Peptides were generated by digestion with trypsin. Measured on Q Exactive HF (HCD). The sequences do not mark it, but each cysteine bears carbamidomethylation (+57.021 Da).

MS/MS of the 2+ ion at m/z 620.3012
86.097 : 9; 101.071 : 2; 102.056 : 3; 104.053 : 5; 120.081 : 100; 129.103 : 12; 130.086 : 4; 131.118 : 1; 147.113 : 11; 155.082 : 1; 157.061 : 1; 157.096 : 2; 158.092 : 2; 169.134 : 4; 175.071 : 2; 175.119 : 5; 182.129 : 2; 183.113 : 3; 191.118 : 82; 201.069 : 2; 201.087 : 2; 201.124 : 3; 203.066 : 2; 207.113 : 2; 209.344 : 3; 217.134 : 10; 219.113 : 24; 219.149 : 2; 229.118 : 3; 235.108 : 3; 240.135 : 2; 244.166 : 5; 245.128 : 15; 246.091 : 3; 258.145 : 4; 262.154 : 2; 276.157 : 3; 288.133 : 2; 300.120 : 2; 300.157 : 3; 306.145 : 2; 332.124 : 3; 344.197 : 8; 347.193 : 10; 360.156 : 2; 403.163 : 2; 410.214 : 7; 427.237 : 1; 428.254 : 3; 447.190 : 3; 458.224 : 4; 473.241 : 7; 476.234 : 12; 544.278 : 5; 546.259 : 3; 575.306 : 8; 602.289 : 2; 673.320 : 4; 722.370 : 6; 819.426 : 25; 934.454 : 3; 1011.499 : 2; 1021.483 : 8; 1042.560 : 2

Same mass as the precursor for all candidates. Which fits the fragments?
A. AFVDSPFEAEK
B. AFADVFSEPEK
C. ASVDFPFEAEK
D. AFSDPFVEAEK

Chosen: D (AFSDPFVEAEK). b and y ions that find a matching peak: 6 for A, 4 for B, 5 for C and 12 for D.

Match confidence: 99%
Labelled peaks: y1 147.113, y2 276.157, y3 347.193, y4 476.234, y5 575.306, y6 722.370, y7 819.426, y7^2 410.214, y8 934.454, y9 1021.483, b2 219.113, b3 306.145, y1-H2O 129.103, y1-NH3 130.086, y2-H2O 258.145, y4-H2O 458.224, b3-H2O 288.133, b4-H2O 403.163, a2 191.118, int SD-CO 175.071, int EA 201.087, int VE-CO 201.124, int SD 203.066, int FS-CO 207.113, int PF-CO 217.134, int VE 229.118, int FS 235.108, int PF 245.128, int SDP 300.120, int VEA 300.157, int PFV 344.197, int DPF 360.156, int FSDP 447.190, int PFVE 473.241, int PFVEA 544.278, int PFVEAE 673.320, E immonium 102.056, F immonium 120.081